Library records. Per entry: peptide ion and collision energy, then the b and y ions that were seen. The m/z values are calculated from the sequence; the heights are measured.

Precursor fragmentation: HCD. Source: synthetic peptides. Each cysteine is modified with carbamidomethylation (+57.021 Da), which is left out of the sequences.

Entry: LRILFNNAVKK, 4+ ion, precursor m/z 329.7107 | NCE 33
147.11/24 [y1]
270.19/100 [b2]
275.21/26 [y2]
337.20/2 [y6++]
374.28/11 [y3]
383.28/48 [b3]
410.74/2 [y7++]
445.31/13 [y4]
496.36/15 [b4]
559.36/14 [y5]
673.40/19 [y6]
757.47/4 [b6]
820.47/2 [y7]

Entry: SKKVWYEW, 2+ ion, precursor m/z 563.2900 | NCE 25
205.10/96 [y1]
216.13/20 [b2]
334.14/14 [y2]
344.23/10 [b3]
396.72/2 [b6++]
443.30/29 [b4]
461.25/35 [b7++]
497.20/13 [y3]
519.77/5 [y7++]
629.38/26 [b5]
683.28/12 [y4]
782.35/3 [y5]
792.44/31 [b6]
910.45/36 [y6]
921.48/100 [b7]

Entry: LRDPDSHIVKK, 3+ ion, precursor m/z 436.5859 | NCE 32
147.11/58 [y1]
270.19/9 [b2]
275.21/30 [y2]
299.15/3 [b5++]
312.71/13 [y5++]
356.23/28 [y6++]
374.28/15 [y3]
385.22/72 [b3]
411.20/73 [b7++]
462.27/12 [y8++]
467.74/18 [b8++]
487.36/25 [y4]
517.27/8 [b9++]
581.32/7 [b10++]
597.30/100 [b5]
684.33/57 [b6]
711.45/4 [y6]
821.39/33 [b7]
826.48/5 [y7]
1033.54/4 [b9]

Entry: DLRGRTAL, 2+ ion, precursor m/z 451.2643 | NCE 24
132.10/1 [y1]
229.12/1 [b2]
337.21/3 [y6++]
385.72/1 [b7++]
393.75/100 [y7++]
517.31/2 [y5]

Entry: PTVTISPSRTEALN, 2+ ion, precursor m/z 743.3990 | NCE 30
133.06/26 [y1]
199.11/33 [b2]
246.14/5 [y2]
298.18/18 [b3]
399.22/36 [b4]
512.31/11 [b5]
585.31/4 [b11++]
599.34/8 [b6]
620.83/19 [b12++]
677.37/4 [b13++]
887.46/52 [y8]
974.49/100 [y9]
1087.57/31 [y10]
1169.62/5 [b11]
1188.62/42 [y11]
1240.65/7 [b12]
1287.69/20 [y12]
1353.74/9 [b13]
1388.74/7 [y13]

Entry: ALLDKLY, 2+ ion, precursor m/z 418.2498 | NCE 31
182.08/30 [y1]
185.13/100 [b2]
295.17/15 [y2]
423.26/51 [y3]
538.29/68 [y4]
651.37/80 [y5]
654.42/9 [b6]

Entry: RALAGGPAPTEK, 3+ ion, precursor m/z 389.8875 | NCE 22
147.11/4 [y1]
206.64/2 [b4++]
235.15/7 [b5++]
237.63/12 [y4++]
263.66/6 [b6++]
276.16/4 [y2]
312.18/15 [b7++]
321.68/44 [y6++]
341.23/7 [b3]
350.19/5 [y7++]
377.20/5 [y3]
412.27/10 [b4]
469.29/17 [b5]
474.26/67 [y4]
526.31/100 [b6]
545.29/15 [y5]
642.35/13 [y6]
694.40/6 [b8]
699.37/2 [y7]
756.39/3 [y8]

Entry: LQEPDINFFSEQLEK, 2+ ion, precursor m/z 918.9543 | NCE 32
147.11/6 [y1]
242.15/100 [b2]
276.16/7 [y2]
371.19/32 [b3]
389.24/8 [y3]
517.30/11 [y4]
583.27/2 [b5]
646.34/8 [y5]
696.36/3 [b6]
733.37/28 [y6]
733.86/15 [y12++]
798.38/1 [y13++]
880.44/26 [y7]
1027.51/20 [y8]
1141.55/30 [y9]
1191.57/3 [b10]
1254.64/10 [y10]
1320.61/4 [b11]
1369.66/6 [y11]
1466.72/51 [y12]
1595.76/11 [y13]

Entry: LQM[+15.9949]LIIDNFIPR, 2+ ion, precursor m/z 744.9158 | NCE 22
175.12/4 [y1]
242.15/48 [b2]
272.17/100 [y2]
385.26/16 [y3]
389.19/33 [b3]
502.27/39 [b4]
532.32/5 [y4]
615.35/52 [b5]
624.34/31 [y10++]
646.37/16 [y5]
688.37/13 [y11++]
728.44/19 [b6]
761.39/45 [y6]
843.46/6 [b7]
874.48/95 [y7]
957.51/3 [b8]
987.56/45 [y8]
1100.65/30 [y9]
1104.58/13 [b9]
1217.66/28 [b10]
1247.68/46 [y10]
1314.71/1 [b11]

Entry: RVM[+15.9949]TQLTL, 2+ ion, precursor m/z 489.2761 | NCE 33
132.10/30 [y1]
233.15/52 [y2]
256.18/4 [b2]
316.66/12 [b5++]
346.23/2 [y3]
373.20/4 [b6++]
403.21/21 [b3]
423.73/26 [b7++]
504.26/15 [b4]
632.32/100 [b5]
745.40/70 [b6]
846.45/20 [b7]

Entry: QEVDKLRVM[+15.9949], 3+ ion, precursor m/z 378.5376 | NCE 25
166.05/20 [y1]
265.12/17 [y2]
267.66/6 [y4++]
331.70/31 [y5++]
389.22/100 [y6++]
421.22/46 [y3]
438.75/97 [y7++]
484.78/13 [b8++]
503.27/21 [y8++]
534.31/92 [y4]
662.40/18 [y5]
777.43/20 [y6]